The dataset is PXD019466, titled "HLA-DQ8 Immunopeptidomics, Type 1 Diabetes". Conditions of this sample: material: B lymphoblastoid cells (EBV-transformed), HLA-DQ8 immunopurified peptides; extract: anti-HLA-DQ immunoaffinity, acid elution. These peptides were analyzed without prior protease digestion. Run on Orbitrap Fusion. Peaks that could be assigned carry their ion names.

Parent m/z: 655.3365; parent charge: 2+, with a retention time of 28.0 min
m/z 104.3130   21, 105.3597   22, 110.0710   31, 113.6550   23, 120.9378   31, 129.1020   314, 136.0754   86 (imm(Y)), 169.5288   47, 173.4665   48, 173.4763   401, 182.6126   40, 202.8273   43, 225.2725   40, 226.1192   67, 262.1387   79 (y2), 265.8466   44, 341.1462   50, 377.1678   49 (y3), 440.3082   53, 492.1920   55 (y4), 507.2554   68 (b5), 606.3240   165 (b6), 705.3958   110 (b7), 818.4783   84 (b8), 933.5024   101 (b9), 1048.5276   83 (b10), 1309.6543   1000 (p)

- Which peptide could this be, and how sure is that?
  YGGTKVVLDDKD
Confidence: 99%

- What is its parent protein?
  10 kDa heat shock protein, mitochondrial (HSPE1, P61604), residues 76 to 87.

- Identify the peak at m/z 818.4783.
  What appears at m/z 818.4783 is b8, namely the first 8 residues (YGGTKVVL), charge 1+.

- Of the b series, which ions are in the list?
  b5, b6, b7, b8, b9 and b10.